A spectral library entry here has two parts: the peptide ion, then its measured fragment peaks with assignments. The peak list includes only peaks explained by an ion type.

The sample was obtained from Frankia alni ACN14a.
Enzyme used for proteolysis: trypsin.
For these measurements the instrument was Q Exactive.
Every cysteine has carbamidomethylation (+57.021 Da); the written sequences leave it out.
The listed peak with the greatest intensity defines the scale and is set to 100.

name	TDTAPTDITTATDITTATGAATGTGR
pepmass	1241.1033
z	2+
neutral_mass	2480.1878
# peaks
#1 175.119/5 (y1)
#2 199.108/7 (int(PT))
#3 217.082/10 (b2)
#4 232.141/7 (y2)
#5 296.124/9 (int(PTD-18))
#6 300.119/23 (b3-18)
#7 314.135/50 (int(PTD))
#8 318.129/15 (b3)
#9 371.156/21 (b4-18)
#10 385.171/7 (int(DTAP))
#11 389.166/11 (b4)
#12 390.210/14 (y4)
#13 427.219/27 (int(PTDI))
#14 468.207/5 (b5-18)
#15 486.216/5 (b5)
#16 491.258/16 (y5)
#17 528.269/16 (int(PTDIT))
#18 562.295/20 (y6)
#19 633.335/7 (y7)
#20 684.283/7 (b7-18)
#21 690.353/30 (y8)
#22 702.290/7 (b7)
#23 787.382/5 (a8)
#24 791.402/33 (y9)
#25 797.367/16 (b8-18)
#26 815.378/13 (b8)
#27 862.437/27 (y10)
#28 898.415/10 (b9-18)
#29 916.426/13 (b9)
#30 963.485/33 (y11)
#31 1038.022/6 (y22-18^2)
#32 1047.018/9 (y22^2)
#33 1047.526/14 (y22^2 13C)
#34 1064.533/61 (y12)
#35 1070.503/6 (b11-18)
#36 1177.619/39 (y13)
#37 1292.647/40 (y14)
#38 1375.685/4 (y15-18)
#39 1393.694/80 (y15)
#40 1464.731/58 (y16)
#41 1547.775/5 (y17-18)
#42 1565.780/58 (y17)
#43 1648.809/8 (y18-18)
#44 1666.826/100 (y18)
#45 1779.916/20 (y19)
#46 1894.945/11 (y20)
#47 1995.986/7 (y21)
#48 2093.025/27 (y22)
$$$$
Conf.: 99%

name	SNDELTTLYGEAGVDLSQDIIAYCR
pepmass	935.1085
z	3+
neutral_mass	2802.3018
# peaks
#1 201.123/11 (int(LS))
#2 202.082/8 (b2)
#3 216.098/6 (int(SQ))
#4 229.118/6 (int(DL))
#5 244.092/6 (int(QD))
#6 245.076/6 (int(DE))
#7 258.108/7 (int(GEA))
#8 272.124/10 (int(GVD))
#9 317.109/13 (b3)
#10 318.123/9 (y2-17)
#11 331.125/13 (int(SQD))
#12 335.150/33 (y2)
#13 343.161/9 (int(AGVD))
#14 350.134/6 (int(YGE))
#15 358.161/6 (int(DEL))
#16 444.209/7 (int(DLSQ))
#17 446.151/14 (b4)
#18 498.213/50 (y3)
#19 541.223/8 (b5-18)
#20 559.236/18 (b5)
#21 569.250/100 (y4)
#22 642.278/10 (b6-18)
#23 660.281/8 (b6)
#24 682.335/80 (y5)
#25 743.320/10 (b7-18)
#26 761.327/7 (b7)
#27 795.419/42 (y6)
#28 856.406/16 (b8-18)
#29 874.417/13 (b8)
#30 910.447/55 (y7)
#31 1019.477/8 (b9-18)
#32 1020.488/11 (y8-18)
#33 1037.480/7 (b9)
#34 1038.505/46 (y8)
#35 1108.513/8 (y9-17)
#36 1125.537/77 (y9)
#37 1238.621/24 (y10)
#38 1336.629/6 (y11-17)
#39 1353.648/52 (y11)
#40 1452.716/7 (y12)
#41 1509.744/18 (y13)
#42 1580.776/6 (y14)
$$$$
Conf.: 99%

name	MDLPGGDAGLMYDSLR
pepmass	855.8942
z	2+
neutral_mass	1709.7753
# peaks
#1 127.087/6 (int(PG-28))
#2 136.076/8 (imm. Y)
#3 155.081/17 (int(PG))
#4 175.119/24 (y1)
#5 183.149/6 (int(LP-28))
#6 201.123/5 (int(SL))
#7 211.144/5 (int(LP))
#8 212.103/18 (int(PGG))
#9 219.080/14 (a2)
#10 247.075/77 (b2)
#11 288.204/4 (y2)
#12 301.115/3 (int(GGDA))
#13 327.130/52 (int(PGGD))
#14 360.158/12 (b3)
#15 375.235/39 (y3)
#16 398.166/15 (int(PGGDA))
#17 455.186/5 (int(PGGDAG))
#18 490.262/14 (y4)
#19 653.326/27 (y5)
#20 667.315/7 (y13-18^2)
#21 676.319/100 (y13^2)
#22 732.862/9 (y14^2)
#23 784.366/47 (y6)
#24 897.450/16 (y7)
#25 954.472/57 (y8)
#26 1025.508/44 (y9)
#27 1140.533/13 (y10)
#28 1197.558/21 (y11)
#29 1254.579/55 (y12)
#30 1334.609/3 (y13-17)
#31 1351.633/70 (y13)
$$$$
Conf.: 99%

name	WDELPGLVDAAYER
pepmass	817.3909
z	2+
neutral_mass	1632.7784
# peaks
#1 136.076/6 (imm. Y)
#2 155.082/5 (int(PG))
#3 159.092/27 (imm. W)
#4 175.119/15 (y1)
#5 215.139/4 (int(EL-28))
#6 243.133/2 (int(EL))
#7 245.076/4 (int(DE))
#8 268.166/5 (int(LPG))
#9 274.120/2 (a2)
#10 302.114/29 (b2)
#11 358.163/5 (int(DEL))
#12 367.234/2 (int(PGLV))
#13 403.160/3 (a3)
#14 431.156/37 (b3)
#15 467.229/2 (y3)
#16 516.244/3 (a4)
#17 538.261/2 (y4)
#18 544.238/4 (b4)
#19 545.780/8 (y10^2)
#20 609.299/22 (y5)
#21 724.324/10 (y6)
#22 823.394/9 (y7)
#23 936.487/3 (y8)
#24 993.502/10 (y9)
#25 1073.533/3 (y10-17)
#26 1090.554/100 (y10)
#27 1203.646/4 (y11)
#28 1332.679/3 (y12)
#29 1447.710/3 (y13)
$$$$
Conf.: 90%

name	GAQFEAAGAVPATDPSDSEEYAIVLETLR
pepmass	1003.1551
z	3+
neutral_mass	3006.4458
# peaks
#1 257.125/15 (b3)
#2 268.165/8 (int(AVP))
#3 270.144/12 (int(PAT))
#4 288.203/12 (y2)
#5 300.119/13 (int(DPS))
#6 348.154/8 (int(FEA))
#7 385.172/71 (int(PATD))
#8 389.251/30 (y3)
#9 476.214/9 (int(AQFE))
#10 518.293/53 (y4)
#11 533.235/12 (b5)
#12 587.248/12 (b6-17)
#13 604.273/17 (b6)
#14 631.379/67 (y5)
#15 645.235/16 (int(PSDSEE))
#16 657.301/10 (b7-18)
#17 675.310/24 (b7)
#18 730.446/100 (y6)
#19 732.329/14 (b8)
#20 785.358/22 (b9-18)
#21 803.369/55 (b9)
#22 843.531/73 (y7)
#23 852.433/7 (y15-18^2)
#24 884.430/26 (b10-18)
#25 902.438/59 (b10)
#26 914.568/70 (y8)
#27 1044.512/16 (y19-18^2)
#28 1053.518/61 (y19^2)
#29 1077.631/59 (y9)
#30 1103.054/10 (y20^2)
#31 1206.679/40 (y10)
#32 1335.719/20 (y11)
#33 1422.745/35 (y12)
#34 1537.778/14 (y13)
#35 1624.808/12 (y14)
#36 1721.864/69 (y15)
$$$$
Conf.: 99%